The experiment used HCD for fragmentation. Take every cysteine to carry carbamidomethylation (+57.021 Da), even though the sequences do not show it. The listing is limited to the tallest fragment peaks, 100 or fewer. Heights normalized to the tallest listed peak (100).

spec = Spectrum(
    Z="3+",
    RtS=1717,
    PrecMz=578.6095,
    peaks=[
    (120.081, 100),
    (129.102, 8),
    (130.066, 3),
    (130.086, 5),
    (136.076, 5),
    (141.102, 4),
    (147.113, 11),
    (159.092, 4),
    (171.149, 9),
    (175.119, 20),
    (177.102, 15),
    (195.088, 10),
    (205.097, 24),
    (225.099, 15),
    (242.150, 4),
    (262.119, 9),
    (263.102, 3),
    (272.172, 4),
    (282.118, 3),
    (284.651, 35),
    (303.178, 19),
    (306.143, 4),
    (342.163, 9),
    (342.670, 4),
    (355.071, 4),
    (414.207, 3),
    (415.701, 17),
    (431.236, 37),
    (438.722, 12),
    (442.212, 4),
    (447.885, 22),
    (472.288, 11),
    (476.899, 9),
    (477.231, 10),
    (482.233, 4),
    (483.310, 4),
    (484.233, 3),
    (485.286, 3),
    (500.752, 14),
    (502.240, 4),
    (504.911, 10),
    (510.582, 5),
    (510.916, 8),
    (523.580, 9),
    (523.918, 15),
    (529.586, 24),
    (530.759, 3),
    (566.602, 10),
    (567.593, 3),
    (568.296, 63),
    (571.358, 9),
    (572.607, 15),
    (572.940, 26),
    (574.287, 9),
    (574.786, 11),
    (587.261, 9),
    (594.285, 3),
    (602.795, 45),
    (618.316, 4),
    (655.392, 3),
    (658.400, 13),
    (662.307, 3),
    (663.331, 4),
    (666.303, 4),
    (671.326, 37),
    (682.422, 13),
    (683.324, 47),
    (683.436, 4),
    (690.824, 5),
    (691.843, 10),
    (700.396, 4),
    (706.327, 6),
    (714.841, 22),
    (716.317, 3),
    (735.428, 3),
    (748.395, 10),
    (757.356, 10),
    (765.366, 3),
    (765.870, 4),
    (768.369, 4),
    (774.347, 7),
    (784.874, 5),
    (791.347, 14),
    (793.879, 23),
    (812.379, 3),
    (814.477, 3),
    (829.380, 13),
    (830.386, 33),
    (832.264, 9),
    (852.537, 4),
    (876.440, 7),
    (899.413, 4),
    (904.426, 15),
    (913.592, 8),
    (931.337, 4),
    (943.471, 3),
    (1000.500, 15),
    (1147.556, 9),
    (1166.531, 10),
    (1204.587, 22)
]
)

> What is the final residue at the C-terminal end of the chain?
R, arginine.

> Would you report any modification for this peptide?
Negative.

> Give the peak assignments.
ion	m/z
imm. F	120.08
y1	175.12
a2	177.10
int(HG)	195.09
b2	205.10
int(SH)	225.10
int(GFG)	262.12
int(FD)	263.10
int(SHG)	282.12
y4^2+	284.65
y2	303.18
b3	306.14
y5^2+	342.16
y3-NH3	414.21
y6^2+	415.70
y3	431.24
y12^3+	476.90
y12^3+ 13C	477.23
y8^2+	500.75
y13^3+	510.58
y13^3+ 13C	510.92
y14^3+	529.59
y4	568.30
parent-H2O^3+	572.61
parent-NH3^3+	572.94
y9^2+	574.29
y9^2+ 13C	574.79
b6	587.26
y10-NH3^2+	594.29
y10^2+	602.80
y5-NH3	666.30
y11^2+	671.33
y5	683.32
y12-NH3^2+	706.33
y12^2+	714.84
b13^2+	716.32
y13^2+	765.37
y13^2+ 13C	765.87
y14-H2O^2+	784.87
b8	791.35
y14^2+	793.88
y6-H2O	812.38
y6	830.39
a9	876.44
b9	904.43
y7	943.47
y8	1000.50
y9	1147.56
b11	1166.53
y10	1204.59

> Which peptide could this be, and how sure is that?
  FGTSHGFGLFDHQQR: 99%